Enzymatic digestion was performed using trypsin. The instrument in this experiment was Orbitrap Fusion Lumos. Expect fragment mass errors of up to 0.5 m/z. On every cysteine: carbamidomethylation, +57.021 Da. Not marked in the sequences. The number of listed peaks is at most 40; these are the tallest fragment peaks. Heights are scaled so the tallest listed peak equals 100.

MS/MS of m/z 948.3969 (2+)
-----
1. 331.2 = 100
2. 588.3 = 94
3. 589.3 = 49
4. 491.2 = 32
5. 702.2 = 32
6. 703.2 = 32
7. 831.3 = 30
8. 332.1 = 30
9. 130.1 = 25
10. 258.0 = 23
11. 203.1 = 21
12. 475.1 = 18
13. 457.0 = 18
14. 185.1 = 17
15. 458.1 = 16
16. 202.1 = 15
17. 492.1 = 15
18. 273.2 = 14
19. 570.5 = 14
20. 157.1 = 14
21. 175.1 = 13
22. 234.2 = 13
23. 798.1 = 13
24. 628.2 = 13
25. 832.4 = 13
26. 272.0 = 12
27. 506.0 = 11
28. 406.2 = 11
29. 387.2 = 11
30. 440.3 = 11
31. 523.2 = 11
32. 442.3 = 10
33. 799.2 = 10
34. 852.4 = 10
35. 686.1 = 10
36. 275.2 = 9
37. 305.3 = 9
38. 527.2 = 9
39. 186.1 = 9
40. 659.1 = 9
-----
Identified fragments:
234.2 → y2 +SK
331.2 → y3 +P
491.2 → y4 +C
588.3 → y5 +P
702.2 → y6 +N
831.3 → y7 +E
203.1 → b2 +TT
475.1 → b5 +SNA
185.1 → b2-H2O
272.0 → b3-H2O
387.2 → b4-NH3
175.1 → a2
492.1 → y4 isotope
589.3 → y5 isotope
832.4 → y7 isotope
Potential peptides: {"TTSNATSNCQENPCPSK": 0.99}
PTMs: only the fixed ones
Error: +0.4 ppm
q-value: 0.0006
Precursor neutral mass: 1894.779 Da
Order not fixed by the main ion series: S3-A5, T6-Q10, S16-K17